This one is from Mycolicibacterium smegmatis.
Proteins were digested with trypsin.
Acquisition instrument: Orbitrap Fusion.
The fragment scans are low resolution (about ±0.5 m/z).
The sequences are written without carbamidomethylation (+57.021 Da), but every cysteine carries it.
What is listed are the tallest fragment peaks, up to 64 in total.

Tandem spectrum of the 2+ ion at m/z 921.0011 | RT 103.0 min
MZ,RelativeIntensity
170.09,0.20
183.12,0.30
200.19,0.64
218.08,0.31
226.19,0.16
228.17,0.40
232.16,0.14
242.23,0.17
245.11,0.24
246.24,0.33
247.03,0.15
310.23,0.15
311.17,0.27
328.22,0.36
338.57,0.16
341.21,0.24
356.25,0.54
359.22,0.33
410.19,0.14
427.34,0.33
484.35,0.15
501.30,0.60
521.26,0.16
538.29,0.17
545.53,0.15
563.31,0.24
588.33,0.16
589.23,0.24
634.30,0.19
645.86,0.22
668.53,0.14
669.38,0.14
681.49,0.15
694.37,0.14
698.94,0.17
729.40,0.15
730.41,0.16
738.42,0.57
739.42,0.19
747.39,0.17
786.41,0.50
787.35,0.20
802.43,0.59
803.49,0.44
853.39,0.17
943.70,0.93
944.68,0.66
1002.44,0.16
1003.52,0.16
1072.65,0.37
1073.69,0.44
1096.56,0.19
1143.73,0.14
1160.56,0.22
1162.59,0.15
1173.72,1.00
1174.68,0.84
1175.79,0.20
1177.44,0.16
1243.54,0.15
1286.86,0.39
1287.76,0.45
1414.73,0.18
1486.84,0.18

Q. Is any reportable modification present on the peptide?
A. No modifications to list.

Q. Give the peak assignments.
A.
y2 +GR: 232.16
y5 +SLM: 563.31
y6 +A: 634.30
y7 +L: 747.39
y9 +PV: 943.70
y10 +E: 1072.65
y11 +T: 1173.72
y12 +I: 1286.86
y13 +Q: 1414.73
b2 +NL: 228.17
b3 +Q: 356.25
b4 +A: 427.34
b6 +QI: 668.53
y7-H2O: 729.40
y7-NH3: 730.41
y13-H2O++: 698.94
b4-NH3: 410.19
b5-NH3: 538.29
a2: 200.19
a3: 328.22
y9 M+1: 944.68
y11 M+1: 1174.68

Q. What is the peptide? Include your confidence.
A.
* NLQAQITEPVLASLMGR [99%]

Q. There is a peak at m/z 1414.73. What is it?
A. You are looking at y13 at m/z 1414.73, which corresponds to the last 13 residues (QITEPVLASLMGR), charge 1+.

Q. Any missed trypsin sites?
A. No, none.

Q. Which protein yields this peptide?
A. Acyl-acyl-carrier protein desaturase DesA2 (desA2, I7GF12), residues 168 to 184.